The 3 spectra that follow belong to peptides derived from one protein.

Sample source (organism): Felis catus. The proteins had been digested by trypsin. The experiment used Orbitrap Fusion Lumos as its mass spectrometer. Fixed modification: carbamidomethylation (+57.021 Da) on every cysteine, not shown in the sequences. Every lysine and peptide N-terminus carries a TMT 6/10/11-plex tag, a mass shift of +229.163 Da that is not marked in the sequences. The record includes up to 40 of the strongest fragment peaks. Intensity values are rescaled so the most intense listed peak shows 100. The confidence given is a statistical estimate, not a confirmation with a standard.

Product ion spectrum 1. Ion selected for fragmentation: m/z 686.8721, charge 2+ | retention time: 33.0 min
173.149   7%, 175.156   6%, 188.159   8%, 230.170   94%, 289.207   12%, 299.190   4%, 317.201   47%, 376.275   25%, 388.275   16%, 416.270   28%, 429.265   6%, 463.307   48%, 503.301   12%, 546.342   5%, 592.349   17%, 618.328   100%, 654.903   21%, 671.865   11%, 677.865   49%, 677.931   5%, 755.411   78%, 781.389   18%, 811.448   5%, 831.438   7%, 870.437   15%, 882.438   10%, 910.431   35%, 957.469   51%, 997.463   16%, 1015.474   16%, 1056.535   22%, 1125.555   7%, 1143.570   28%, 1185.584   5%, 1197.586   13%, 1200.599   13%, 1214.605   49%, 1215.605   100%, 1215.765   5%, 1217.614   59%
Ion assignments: 376.275 y1, 463.307 y2, 592.349 y3, 755.411 y4, 870.437 y5, 957.469 y6, 1056.535 y7, 317.201 b1, 416.270 b2, 503.301 b3, 618.328 b4, 781.389 b5, 910.431 b6, 997.463 b7, 289.207 a1, 388.275 a2, 882.438 a6, 677.865 prec-H2O++, 230.170 tag ion
Candidate: SVSDYESK, very strong, 99%

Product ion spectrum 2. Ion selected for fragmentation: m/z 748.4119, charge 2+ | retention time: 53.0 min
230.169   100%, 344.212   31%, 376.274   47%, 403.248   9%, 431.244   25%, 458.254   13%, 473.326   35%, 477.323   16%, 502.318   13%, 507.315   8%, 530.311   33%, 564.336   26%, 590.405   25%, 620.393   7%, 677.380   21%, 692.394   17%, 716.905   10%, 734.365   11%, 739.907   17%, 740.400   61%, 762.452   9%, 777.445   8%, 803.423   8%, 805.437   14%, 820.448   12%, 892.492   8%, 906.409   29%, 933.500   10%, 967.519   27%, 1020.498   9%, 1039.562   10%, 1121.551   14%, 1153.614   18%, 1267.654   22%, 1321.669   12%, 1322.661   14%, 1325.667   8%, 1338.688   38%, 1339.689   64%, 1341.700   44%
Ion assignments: 376.274 y1, 477.323 y2, 590.405 y3, 762.452 y5, 344.212 b1, 458.254 b2, 734.365 b4, 906.409 b6, 230.169 tag ion
Candidate: NNFEGDITK, very strong, 99%
Another precursor seems to contribute: NSVFQQGMK (2+, m/z 748.92): 431.244 b2, 507.315 y2, 530.311 b3, 564.336 y3, 677.380 b4, 692.394 y4, 805.437 b5, 820.448 y5, 933.500 b6, 967.519 y6, 1121.551 b8, 1153.614 y8

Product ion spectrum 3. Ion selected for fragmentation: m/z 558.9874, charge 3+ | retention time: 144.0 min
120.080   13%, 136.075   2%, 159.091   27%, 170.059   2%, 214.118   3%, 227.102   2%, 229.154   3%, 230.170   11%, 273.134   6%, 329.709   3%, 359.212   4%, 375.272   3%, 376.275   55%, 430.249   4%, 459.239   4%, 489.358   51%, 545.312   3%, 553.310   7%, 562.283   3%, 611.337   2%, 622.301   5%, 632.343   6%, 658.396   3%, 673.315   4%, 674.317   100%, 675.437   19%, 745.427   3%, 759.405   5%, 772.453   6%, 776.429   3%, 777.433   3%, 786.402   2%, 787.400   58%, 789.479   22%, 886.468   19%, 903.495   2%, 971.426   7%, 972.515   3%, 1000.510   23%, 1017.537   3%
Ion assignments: 376.275 y1, 489.358 y2, 675.437 y3, 789.479 y4, 359.212 b1, 430.249 b2, 674.317 b4, 787.400 b5, 886.468 b6, 1000.510 b7, 329.709 y3-NH3++, 772.453 y4-NH3, 759.405 a5, 972.515 a7, 553.310 prec-NH3+++, 214.118 internal-VN, 159.091 Imm-W, 230.170 tag ion
Candidate: EAEDIVNWLK, very strong, 99%

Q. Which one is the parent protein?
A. Protein disulfide-isomerase (P4HB, A0ABI7YP54).

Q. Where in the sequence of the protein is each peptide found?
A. EAEDIVNWLK (123-132), NNFEGDITK (216-224), SVSDYESK (266-273).

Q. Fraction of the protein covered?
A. Coverage 5% (27/510 residues).